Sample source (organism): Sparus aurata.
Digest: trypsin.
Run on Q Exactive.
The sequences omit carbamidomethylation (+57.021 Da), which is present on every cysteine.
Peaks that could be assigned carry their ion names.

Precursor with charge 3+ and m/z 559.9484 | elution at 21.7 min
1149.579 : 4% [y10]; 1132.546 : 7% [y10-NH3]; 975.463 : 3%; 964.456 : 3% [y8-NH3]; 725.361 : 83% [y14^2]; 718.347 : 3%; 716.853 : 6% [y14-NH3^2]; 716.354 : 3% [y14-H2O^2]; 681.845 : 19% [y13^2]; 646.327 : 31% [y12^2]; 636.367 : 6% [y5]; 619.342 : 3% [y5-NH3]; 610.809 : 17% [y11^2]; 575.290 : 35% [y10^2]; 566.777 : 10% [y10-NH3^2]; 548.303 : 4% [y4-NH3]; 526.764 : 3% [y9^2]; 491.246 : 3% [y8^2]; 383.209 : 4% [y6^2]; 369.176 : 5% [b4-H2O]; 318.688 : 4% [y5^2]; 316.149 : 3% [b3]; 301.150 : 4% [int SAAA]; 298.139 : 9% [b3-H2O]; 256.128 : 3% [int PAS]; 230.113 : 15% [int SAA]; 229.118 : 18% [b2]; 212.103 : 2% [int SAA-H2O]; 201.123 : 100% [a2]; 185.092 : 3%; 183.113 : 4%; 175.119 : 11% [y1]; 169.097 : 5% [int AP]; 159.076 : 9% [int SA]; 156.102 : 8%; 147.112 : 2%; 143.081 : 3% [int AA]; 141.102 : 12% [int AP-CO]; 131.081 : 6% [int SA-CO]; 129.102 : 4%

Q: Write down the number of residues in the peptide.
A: Length: 16 residues.

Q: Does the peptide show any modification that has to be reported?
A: No, none.

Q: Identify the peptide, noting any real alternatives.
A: DISAAAPASEEAPHRR
Assignment confidence: 99%

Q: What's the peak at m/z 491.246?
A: Identity of m/z 491.246: y8^2 - the last 8 residues (SEEAPHRR), charge 2+.

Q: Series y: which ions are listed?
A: y1, y5, y6, y8, y9, y10, y11, y12, y13 and y14.

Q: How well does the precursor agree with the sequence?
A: The mass error is +0.2 ppm, as the calculated m/z is 559.9483.

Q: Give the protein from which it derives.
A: Lectin, mannose-binding, 1 (LMAN1, A0A671VGK8), residues 50 to 65.